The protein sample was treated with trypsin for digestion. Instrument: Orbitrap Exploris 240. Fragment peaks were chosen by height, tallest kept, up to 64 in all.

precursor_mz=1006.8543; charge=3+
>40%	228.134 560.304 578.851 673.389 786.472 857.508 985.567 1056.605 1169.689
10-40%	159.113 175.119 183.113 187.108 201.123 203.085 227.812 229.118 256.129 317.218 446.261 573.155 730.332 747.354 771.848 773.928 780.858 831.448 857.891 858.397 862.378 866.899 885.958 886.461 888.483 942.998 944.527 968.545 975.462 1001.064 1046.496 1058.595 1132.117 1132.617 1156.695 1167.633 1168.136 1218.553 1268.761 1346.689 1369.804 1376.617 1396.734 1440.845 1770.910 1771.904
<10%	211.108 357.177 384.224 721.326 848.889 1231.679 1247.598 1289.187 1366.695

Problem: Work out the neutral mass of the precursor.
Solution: It is 3017.541 Da, since (m/z − 1.00728) × 3 gives that value.

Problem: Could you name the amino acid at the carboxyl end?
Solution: Lysine, written K.

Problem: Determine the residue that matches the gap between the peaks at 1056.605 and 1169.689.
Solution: The spacing of 113.084 matches leucine or isoleucine (L/I), whose residue mass is 113.084.

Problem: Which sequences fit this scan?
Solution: EVSSKTN[+0.9840]DIAGDGTTTATVLAQAILNEGIK, probability 95%

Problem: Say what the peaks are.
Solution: 1056.605 y10, 1169.689 y11, 857.508 y8, 985.567 y9, 560.304 y5, 673.389 y6, 786.472 y7, 228.134 internal LN, 201.123 a2, 1369.804 y13, 1268.761 y12, 866.899 b18-H2O²⁺, 968.545 y9-NH3, 159.113 y3²⁺, 1046.496 b10, 187.108 internal VS, 446.261 y4, 317.218 y3, 730.332 b7-NH3, 975.462 b9, 1218.553 b12, 1440.845 y14, 1376.617 b14, 747.354 b7, 229.118 b2, 780.858 b16-H2O²⁺, 862.378 b8, 357.177 internal LNE, 211.108 b2-H2O, 384.224 internal LAQA

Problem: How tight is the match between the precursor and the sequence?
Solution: From the calculated m/z, 1006.8541, an error of +0.2 ppm follows.